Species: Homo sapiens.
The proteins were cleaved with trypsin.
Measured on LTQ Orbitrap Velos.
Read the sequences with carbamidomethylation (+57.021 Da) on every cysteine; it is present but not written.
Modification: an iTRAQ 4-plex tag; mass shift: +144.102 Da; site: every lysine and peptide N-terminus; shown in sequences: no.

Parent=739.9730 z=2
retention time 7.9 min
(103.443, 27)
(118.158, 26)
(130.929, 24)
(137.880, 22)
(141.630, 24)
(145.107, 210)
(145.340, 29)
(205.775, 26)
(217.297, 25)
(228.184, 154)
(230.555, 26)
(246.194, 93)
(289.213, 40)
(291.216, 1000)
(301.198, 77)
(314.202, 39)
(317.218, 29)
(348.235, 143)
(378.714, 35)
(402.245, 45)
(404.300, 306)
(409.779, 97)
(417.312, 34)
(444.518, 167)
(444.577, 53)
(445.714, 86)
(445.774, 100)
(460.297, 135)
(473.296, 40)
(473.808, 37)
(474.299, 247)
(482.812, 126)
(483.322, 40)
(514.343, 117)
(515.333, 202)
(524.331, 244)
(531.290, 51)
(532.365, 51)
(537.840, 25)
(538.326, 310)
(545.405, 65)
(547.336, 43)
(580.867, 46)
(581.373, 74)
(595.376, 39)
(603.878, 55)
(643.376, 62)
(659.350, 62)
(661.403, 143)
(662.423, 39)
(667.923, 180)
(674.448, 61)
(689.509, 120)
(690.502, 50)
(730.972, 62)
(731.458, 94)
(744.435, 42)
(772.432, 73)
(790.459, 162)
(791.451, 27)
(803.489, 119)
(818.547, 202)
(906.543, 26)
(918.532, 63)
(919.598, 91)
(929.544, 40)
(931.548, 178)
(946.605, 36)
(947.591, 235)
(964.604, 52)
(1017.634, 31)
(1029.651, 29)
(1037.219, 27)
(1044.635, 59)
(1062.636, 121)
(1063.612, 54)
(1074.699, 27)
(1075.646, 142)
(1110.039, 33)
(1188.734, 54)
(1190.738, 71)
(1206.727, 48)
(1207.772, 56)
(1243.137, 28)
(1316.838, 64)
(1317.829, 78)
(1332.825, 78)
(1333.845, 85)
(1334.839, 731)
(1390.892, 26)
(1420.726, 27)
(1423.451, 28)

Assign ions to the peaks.
  291.216 y1
  404.300 y2
  474.299 b4++
  515.333 y3-NH3
  531.290 int. KEE
  538.326 b5++
  659.350 int. KEEQ
  661.403 y4
  689.509 b2
  730.972 precursor-H2O++
  731.458 precursor-NH3++
  772.432 y5-H2O
  818.547 b3
  919.598 a4
  947.591 b4
  1044.635 y6-H2O
  1062.636 y6
  1075.646 b5
  1188.734 b6

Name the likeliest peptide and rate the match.
KKEEQLK
Probability correct: 95%
Next best: none found